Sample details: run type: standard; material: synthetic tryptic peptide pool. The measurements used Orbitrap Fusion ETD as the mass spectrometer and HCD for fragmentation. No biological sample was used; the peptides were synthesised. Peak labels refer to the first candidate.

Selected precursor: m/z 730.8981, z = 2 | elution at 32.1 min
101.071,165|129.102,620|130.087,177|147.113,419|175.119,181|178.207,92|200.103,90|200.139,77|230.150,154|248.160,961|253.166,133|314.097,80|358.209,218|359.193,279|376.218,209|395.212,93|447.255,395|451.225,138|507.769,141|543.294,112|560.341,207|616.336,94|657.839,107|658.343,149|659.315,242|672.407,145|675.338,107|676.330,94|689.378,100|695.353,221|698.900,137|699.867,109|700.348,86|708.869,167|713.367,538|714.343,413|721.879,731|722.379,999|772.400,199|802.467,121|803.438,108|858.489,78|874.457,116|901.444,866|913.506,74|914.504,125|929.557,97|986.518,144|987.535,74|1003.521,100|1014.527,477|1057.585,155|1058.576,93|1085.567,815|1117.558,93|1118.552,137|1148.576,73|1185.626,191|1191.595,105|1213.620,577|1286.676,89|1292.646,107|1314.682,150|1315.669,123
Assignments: y1 +K = 147.113; y2 +T = 248.160; y3 +Q = 376.218; y4 +A = 447.255; y5 +L = 560.341; y6 +E = 689.378; y7 +L = 802.467; y10 +EME = 1191.595; b5 = 659.315; b6 +L = 772.400; b7 +E = 901.444; b7++ = 451.225; b8 +L = 1014.527; b8++ = 507.769; b9 +A = 1085.567; b9++ = 543.294; b10 +Q = 1213.620; b11 +T = 1314.682; b11++ = 657.839; y1-H2O = 129.102; y1-NH3 = 130.087; y2-H2O = 230.150; y3-H2O = 358.209; y3-NH3 = 359.193; y8-H2O = 913.506; b2-NH3 = 253.166; a10 = 1185.626; a11 = 1286.676; parent-H2O++ = 721.879; parent-NH3++ = 722.379; AQ internal = 200.103; imm(Q) = 101.071; b11++ M+1 = 658.343; b11 M+1 = 1315.669
Top candidate: LREMELELAQTK - high, 90%
Molecular formula: C62H109N17O21S; Calculated mass: 1459.7705 Da; Mass error: +7.6 ppm; Cleavages seen: 8 of 11; Cleavage: one end was not made by the enzyme